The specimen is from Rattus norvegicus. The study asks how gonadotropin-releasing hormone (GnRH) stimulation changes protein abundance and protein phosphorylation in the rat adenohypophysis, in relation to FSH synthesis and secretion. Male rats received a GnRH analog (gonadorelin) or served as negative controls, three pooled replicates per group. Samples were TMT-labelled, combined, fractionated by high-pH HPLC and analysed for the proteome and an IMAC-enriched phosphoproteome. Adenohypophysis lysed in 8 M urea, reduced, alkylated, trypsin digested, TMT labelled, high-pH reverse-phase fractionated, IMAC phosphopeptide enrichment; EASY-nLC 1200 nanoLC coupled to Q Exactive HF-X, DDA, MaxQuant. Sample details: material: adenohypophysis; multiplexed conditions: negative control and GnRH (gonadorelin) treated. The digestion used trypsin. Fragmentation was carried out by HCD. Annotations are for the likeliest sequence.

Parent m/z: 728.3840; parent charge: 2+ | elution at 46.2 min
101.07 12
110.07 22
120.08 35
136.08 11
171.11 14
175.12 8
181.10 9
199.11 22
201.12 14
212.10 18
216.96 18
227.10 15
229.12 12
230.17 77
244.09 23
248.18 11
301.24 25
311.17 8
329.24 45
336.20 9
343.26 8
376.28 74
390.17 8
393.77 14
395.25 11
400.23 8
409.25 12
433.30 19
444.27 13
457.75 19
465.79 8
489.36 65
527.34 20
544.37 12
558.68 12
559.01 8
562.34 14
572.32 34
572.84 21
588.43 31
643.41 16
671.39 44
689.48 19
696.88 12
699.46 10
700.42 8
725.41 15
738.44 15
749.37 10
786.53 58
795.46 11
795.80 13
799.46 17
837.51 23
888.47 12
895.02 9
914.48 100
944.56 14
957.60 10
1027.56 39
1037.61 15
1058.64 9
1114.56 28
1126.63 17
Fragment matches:
376.28	y1 +K(tmt)
433.30	y2 +G
562.34	y3 +E
725.41	y4 +Y
888.47	y5 +Y
1114.56	y7 +PE
229.12	b2 +(ac)-VS
201.12	a2
136.08	imm(Y)
230.17	cleaved tag
Proposed sequence: (ac)-VSIPEYYEGK(tmt) (90%)
Molecular formula: C65[13C]4H103N12[15N]O21; Monoisotopic mass: 1454.7496 Da; Error: +2.6 ppm; Matched intensity: 21%; Bond coverage: 7 of 9; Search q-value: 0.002; Protein: Fatty acyl-CoA reductase 1 (Far1, Q66H50); Location: 2-11